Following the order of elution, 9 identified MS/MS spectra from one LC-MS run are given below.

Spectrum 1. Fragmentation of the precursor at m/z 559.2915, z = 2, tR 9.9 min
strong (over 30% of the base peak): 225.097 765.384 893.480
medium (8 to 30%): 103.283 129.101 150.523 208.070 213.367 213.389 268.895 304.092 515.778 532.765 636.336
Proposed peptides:
- SHKENLAYR - 99%
Peak identities:
- 636.34: y5
- 765.38: y6
- 893.48: y7
- 515.78: y8(2+)
- 225.10: b2

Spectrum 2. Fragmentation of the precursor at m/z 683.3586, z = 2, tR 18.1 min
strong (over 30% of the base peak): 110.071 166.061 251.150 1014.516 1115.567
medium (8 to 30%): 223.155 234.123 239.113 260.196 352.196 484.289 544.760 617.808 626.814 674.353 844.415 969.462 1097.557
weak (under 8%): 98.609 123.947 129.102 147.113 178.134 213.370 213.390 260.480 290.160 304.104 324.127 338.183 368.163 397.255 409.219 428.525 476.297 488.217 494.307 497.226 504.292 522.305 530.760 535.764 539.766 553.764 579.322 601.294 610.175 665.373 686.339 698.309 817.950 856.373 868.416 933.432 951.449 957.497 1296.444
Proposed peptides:
- IHTGIGTSDSHIK - 99%
Peak identities:
- 147.11: y1
- 260.20: y2
- 397.26: y3
- 484.29: y4
- 686.34: y6
- 844.42: y8
- 957.50: y9
- 1014.52: y10
- 1115.57: y11
- 626.81: y12(2+)
- 251.15: b2
- 352.20: b3
- 409.22: b4
- 522.31: b5
- 579.32: b6
- 969.46: b10
- 553.76: b11(2+)
- 129.10: y1-H2O
- 1097.56: y11-H2O
- 617.81: y12-H2O(2+)
- 504.29: b5-H2O
- 951.45: b10-H2O
- 544.76: b11-H2O(2+)
- 601.29: b12-H2O(2+)
- 223.16: a2
- 494.31: a5
- 674.35: precursor-H2O(2+)
- 239.11: internal HT
- 338.18: internal SHI
- 110.07: imm(H)

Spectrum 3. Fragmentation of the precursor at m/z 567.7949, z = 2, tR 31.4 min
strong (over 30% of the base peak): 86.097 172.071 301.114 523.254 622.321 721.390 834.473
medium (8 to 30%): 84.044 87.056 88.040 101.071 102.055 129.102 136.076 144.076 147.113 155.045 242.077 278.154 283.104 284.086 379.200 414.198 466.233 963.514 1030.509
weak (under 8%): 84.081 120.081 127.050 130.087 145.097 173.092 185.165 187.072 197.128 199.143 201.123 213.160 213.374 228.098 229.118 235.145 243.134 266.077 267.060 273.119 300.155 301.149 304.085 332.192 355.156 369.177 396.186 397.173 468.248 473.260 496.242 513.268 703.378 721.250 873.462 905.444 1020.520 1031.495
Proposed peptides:
- NGEIVVGSTMK - 99%
Peak identities:
- 147.11: y1
- 278.15: y2
- 379.20: y3
- 466.23: y4
- 523.25: y5
- 622.32: y6
- 721.39: y7
- 834.47: y8
- 963.51: y9
- 172.07: b2
- 301.11: b3
- 414.20: b4
- 513.27: b5
- 129.10: y1-H2O
- 130.09: y1-NH3
- 703.38: y7-H2O
- 473.26: y9-H2O(2+)
- 155.05: b2-NH3
- 283.10: b3-H2O
- 284.09: b3-NH3
- 396.19: b4-H2O
- 397.17: b4-NH3
- 496.24: b5-NH3
- 87.06: a1
- 144.08: a2
- 273.12: a3
- 185.17: internal IV-CO
- 187.07: internal GE
- 199.14: internal VV
- 213.16: internal IV
- 243.13: internal EI
- 300.16: internal GEI
- 84.04: imm(E-H2O)
- 84.08: imm(K-NH3)
- 86.10: imm(L/I)
- 102.06: imm(E)

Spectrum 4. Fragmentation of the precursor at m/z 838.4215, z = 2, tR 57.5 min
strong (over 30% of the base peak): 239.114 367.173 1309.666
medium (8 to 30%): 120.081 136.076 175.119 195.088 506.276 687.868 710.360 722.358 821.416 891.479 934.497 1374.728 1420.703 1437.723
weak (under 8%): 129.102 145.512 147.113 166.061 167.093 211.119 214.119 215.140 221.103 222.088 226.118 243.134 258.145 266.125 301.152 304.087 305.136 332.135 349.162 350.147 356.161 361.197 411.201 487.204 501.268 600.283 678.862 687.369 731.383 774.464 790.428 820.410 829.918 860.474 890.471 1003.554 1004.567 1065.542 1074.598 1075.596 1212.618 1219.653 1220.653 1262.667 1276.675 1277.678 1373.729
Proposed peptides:
- THQPFMLVTDMSLR - 99%
Peak identities:
- 175.12: y1
- 506.28: y4
- 722.36: y6
- 821.42: y7
- 934.50: y8
- 1065.54: y9
- 1212.62: y10
- 1309.67: y11
- 1437.72: y12
- 239.11: b2
- 367.17: b3
- 1420.70: y12-NH3
- 710.36: y12-H2O(2+)
- 221.10: b2-H2O
- 349.16: b3-H2O
- 350.15: b3-NH3
- 211.12: a2
- 226.12: internal QP
- 266.13: internal HQ
- 120.08: imm(F)
Likely interfering peptide: VNSPGGSALTSDIIWR, 2+, precursor 836.94. Ions: b2 214.12, b3 301.15, y2 361.20, y7 890.47, y8 1003.55, y9 1074.60

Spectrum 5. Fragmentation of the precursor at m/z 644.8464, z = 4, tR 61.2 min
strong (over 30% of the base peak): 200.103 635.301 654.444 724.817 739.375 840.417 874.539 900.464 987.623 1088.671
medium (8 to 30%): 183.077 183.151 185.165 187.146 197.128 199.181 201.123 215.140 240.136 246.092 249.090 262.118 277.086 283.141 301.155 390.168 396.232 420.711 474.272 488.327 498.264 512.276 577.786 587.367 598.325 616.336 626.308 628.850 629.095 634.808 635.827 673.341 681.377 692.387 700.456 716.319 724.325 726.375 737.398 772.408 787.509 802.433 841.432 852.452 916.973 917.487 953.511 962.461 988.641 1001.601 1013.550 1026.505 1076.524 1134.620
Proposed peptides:
- M[Oxidation]ELILKEDVQNLGFKDDIVNVK - 90%
Peak identities:
- 802.43: y7
- 1134.62: y10
- 681.38: y12(2+)
- 852.45: y15(2+)
- 916.97: y16(2+)
- 277.09: b2
- 390.17: b3
- 616.34: b5
- 598.33: b5-H2O
- 249.09: a2
- 628.85: precursor-CH4SO(4+)
- 629.10: precursor-CH4SO(4+) isotope

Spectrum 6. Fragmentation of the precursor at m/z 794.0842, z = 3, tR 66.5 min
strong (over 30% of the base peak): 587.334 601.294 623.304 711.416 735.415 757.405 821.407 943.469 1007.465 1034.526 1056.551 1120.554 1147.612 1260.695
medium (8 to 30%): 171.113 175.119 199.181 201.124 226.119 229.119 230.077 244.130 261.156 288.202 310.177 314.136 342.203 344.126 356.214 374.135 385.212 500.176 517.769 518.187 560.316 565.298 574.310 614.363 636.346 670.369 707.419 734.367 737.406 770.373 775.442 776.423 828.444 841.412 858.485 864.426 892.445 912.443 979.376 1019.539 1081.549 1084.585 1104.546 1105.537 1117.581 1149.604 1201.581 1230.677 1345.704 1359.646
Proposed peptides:
- GITNLHVPSDIIIDASM[Oxidation]PAMIR - 99%
Peak identities:
- 175.12: y1
- 288.20: y2
- 587.33: y5
- 734.37: y6
- 821.41: y7
- 892.45: y8
- 1007.47: y9
- 1120.55: y10
- 171.11: b2
- 636.35: b6
- 735.42: b7
- 1034.53: b10
- 517.77: b10(2+)
- 1147.61: b11
- 574.31: b11(2+)
- 1260.70: b12
- 670.37: y6-CH4SO
- 757.41: y7-CH4SO
- 828.44: y8-CH4SO
- 943.47: y9-CH4SO
- 1056.55: y10-CH4SO
- 565.30: b11-H2O(2+)
- 707.42: a7
- 201.12: internal DI-CO
- 229.12: internal DI
- 342.20: internal DII

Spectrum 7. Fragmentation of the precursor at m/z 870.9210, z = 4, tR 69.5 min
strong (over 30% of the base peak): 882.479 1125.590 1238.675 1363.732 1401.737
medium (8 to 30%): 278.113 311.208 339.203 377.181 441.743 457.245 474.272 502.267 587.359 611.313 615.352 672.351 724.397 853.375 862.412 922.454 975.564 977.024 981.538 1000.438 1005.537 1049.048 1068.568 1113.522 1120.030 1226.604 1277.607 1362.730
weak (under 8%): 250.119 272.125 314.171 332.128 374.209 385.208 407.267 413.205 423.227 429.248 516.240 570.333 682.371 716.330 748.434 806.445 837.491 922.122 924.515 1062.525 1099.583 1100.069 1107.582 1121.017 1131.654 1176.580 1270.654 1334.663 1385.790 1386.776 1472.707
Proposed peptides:
- LAEAMEAPISDIDGMVIGGHSDTGMVPLTSHATR isolated at M+1 - 90%
Peak identities:
- 672.35: y6
- 882.48: y8
- 441.74: y8(2+)
- 981.54: y9
- 1270.65: y12
- 1472.71: y14
- 862.41: y17(2+)
- 1062.53: y21(2+)
- 1120.03: y22(2+)
- 1176.58: y23(2+)
- 1277.61: y25(2+)
- 922.12: y27(3+)
- 314.17: b3
- 385.21: b4
- 516.24: b5
- 716.33: b7
- 272.13: internal AEA
- 332.13: internal EAM
- 413.21: internal PISD
- 922.45: y27(3+) isotope

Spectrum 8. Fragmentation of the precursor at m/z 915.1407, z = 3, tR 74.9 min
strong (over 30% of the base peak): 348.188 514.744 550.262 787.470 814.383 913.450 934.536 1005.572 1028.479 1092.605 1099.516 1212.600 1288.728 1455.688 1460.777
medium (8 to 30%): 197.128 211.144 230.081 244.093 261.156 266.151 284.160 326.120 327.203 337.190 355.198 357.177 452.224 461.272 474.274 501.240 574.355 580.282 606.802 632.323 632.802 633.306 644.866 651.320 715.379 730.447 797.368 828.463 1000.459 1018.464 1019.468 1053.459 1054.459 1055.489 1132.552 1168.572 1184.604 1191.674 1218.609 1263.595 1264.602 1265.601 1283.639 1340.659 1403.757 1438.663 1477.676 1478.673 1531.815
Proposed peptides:
- NSLHQAYVDALAGDPVSAFGGVLISNK - 99%
Peak identities:
- 261.16: y2
- 348.19: y3
- 461.27: y4
- 574.36: y5
- 730.45: y7
- 787.47: y8
- 934.54: y9
- 1005.57: y10
- 1092.61: y11
- 1191.67: y12
- 1288.73: y13
- 644.87: y13(2+)
- 1403.76: y14
- 1460.78: y15
- 1531.82: y16
- 452.22: b4
- 580.28: b5
- 651.32: b6
- 814.38: b7
- 913.45: b8
- 1028.48: b9
- 514.74: b9(2+)
- 1099.52: b10
- 550.26: b10(2+)
- 1212.60: b11
- 606.80: b11(2+)
- 1283.64: b12
- 1340.66: b13
- 1455.69: b14
- 633.31: b6-H2O
- 1438.66: b14-NH3
- 1184.60: a11
- 197.13: internal PV
- 244.09: internal AGD
- 266.15: internal PVS-H2O
- 284.16: internal PVS
- 327.20: internal GGVL
- 355.20: internal PVSA
- 357.18: internal LAGD

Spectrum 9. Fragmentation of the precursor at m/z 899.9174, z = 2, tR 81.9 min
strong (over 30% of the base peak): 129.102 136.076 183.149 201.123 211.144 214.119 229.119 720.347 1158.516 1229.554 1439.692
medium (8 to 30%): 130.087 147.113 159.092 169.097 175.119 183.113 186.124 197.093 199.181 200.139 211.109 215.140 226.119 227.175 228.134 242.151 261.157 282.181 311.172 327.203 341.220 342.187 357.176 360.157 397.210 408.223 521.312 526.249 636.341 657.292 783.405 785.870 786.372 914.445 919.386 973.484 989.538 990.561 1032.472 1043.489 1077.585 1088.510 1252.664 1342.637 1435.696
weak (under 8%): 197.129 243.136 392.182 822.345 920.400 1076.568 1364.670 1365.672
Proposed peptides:
- EVMPLADEMFDLFNK - 90%
Peak identities:
- 147.11: y1
- 261.16: y2
- 408.22: y3
- 521.31: y4
- 636.34: y5
- 783.41: y6
- 914.45: y7
- 1043.49: y8
- 1158.52: y9
- 1229.55: y10
- 1342.64: y11
- 1439.69: y12
- 720.35: y12(2+)
- 785.87: y13(2+)
- 229.12: b2
- 360.16: b3
- 129.10: y1-H2O
- 130.09: y1-NH3
- 211.11: b2-H2O
- 201.12: a2
- 183.15: internal PL-CO
- 211.14: internal PL
- 282.18: internal PLA
- 342.19: internal MPL
- 397.21: internal PLAD
- 526.25: internal PLADE
- 657.29: internal PLADEM
- 786.37: y13(2+) isotope

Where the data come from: The sample was taken from Maribacter sp. MAR_2009_72. Cells pelleted, bead-beating lysis, short SDS-PAGE run, in-gel trypsin digestion, C18 desalting; EASY-nLC 1200 with self-packed C18 column, 85 min gradient, Q Exactive HF data-dependent top 15 acquisition, label-free quantification. Sample conditions: strain: MAR_2009_72 (DSM 29384); material: cells; medium: HaHa_100V with 0.3 g/L casamino acids; treatment: galactose; dose: 2 g/L; time: harvest at OD600 0.25. Cleavage enzyme: trypsin. These are HCD spectra acquired on Q Exactive HF.